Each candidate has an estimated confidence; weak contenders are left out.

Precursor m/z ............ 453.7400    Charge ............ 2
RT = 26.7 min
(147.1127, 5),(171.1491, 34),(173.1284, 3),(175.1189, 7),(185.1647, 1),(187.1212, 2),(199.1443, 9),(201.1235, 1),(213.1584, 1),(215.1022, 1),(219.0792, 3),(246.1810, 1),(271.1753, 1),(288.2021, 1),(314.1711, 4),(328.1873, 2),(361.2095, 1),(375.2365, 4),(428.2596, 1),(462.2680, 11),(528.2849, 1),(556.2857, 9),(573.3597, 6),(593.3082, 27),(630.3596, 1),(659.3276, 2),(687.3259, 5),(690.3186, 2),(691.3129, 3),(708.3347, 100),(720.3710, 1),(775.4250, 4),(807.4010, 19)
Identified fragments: y1 +R (175.1189), y2 +L (288.2021), y3 +S (375.2365), y4 +S (462.2680), y5 +M (593.3082), y6 +D (708.3347), y7 +V (807.4010), b2 +VV (199.1443), b3 +D (314.1711), y2-NH3 (271.1753), y6-H2O (690.3186), y6-NH3 (691.3129), a2 (171.1491), internal SL-CO (173.1284), internal SL (201.1235), internal VD (215.1022), internal MS (219.0792)
Plausible peptides: {"VVDMSSLR": 0.99}
Mods: none
Calculated monoisotopic mass: 905.4641 Da
Error: +1.5 ppm
Intensity explained: 84%
Bond coverage: 7 of 7
Precursor neutral mass: 905.465 Da
Residues the ladder does not order: none

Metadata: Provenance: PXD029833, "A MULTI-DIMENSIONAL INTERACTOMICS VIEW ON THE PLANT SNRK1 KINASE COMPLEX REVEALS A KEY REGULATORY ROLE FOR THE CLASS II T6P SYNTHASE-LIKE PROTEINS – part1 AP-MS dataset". Source organism: Arabidopsis thaliana. The enzyme used for digestion was trypsin.